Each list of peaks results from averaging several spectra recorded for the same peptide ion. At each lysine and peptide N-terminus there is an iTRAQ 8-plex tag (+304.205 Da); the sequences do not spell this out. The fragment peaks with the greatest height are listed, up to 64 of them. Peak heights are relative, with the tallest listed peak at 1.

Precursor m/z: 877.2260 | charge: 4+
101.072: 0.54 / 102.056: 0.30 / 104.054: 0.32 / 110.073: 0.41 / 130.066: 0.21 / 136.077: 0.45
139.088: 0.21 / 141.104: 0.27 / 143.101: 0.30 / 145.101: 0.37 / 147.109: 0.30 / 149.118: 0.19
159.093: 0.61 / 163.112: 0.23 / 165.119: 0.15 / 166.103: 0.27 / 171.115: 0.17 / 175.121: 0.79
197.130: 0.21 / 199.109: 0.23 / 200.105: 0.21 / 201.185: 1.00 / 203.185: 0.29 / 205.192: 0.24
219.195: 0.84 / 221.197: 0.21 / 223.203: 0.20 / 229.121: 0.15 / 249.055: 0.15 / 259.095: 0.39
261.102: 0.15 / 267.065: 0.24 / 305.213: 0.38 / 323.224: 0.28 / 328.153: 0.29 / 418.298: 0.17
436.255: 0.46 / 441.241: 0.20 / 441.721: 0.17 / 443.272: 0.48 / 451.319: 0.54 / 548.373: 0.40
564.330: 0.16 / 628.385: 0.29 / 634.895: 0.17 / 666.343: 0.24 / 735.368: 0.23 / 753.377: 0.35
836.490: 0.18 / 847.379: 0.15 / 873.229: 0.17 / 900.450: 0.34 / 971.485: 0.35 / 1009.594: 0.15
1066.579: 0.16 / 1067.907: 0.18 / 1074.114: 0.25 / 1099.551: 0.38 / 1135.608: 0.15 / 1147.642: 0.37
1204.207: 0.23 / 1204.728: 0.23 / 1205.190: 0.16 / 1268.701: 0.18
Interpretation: MTESFAQLFEESLKEIETRPGSIVR (0.99)
Bonds covered: 13 of 24
Order not fixed by the main ion series: T2-E3, E11-E15, I16-E17, T18-R19, P20-V24
Peak annotations:
175.121	y1
101.072	Q immonium
443.272	y8++
436.255	b1
1099.551	b7
305.213	whole tag
1147.642	y17++
971.485	b6
753.377	b4
900.450	b5
104.054	M immonium
102.056	E immonium
628.385	y6
1074.114	y16++
666.343	b3
1204.207	y18++
1204.728	y18++ 13C
735.368	b4-H2O
836.490	y12-NH3++
564.330	y10++
1009.594	y15++

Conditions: The sample comes from Escherichia coli. Fragmentation was done with HCD.